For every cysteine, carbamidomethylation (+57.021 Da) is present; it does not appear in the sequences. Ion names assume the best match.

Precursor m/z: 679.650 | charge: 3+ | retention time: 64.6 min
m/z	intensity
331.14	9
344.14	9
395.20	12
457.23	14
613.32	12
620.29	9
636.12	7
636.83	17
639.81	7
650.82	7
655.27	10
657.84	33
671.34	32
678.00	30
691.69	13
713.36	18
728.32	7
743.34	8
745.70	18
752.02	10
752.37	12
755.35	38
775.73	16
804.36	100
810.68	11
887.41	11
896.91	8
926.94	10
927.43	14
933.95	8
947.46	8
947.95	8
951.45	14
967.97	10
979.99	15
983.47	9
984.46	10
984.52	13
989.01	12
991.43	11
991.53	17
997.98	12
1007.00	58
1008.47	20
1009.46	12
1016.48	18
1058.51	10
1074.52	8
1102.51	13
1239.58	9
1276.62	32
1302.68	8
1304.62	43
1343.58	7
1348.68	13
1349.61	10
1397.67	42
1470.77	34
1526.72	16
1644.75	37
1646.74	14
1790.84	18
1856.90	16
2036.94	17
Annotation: 887.41 is y7 | 804.36 is y13++ | 331.14 is b3 +CGI | 755.35 is y6-NH3 | 983.47 is y8-NH3 | 2036.94 is precursor
Proposed sequence: CGIVIDESYIDQGPEWR - 60%
Precursor neutral mass: 2035.928 Da

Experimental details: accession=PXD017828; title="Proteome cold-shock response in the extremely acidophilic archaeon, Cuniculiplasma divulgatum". The sample comes from Cuniculiplasma divulgatum. The sample: strain: S5 (JCM 30642T); material: cells; medium: modified DSMZ medium 88. Proteins were digested with trypsin.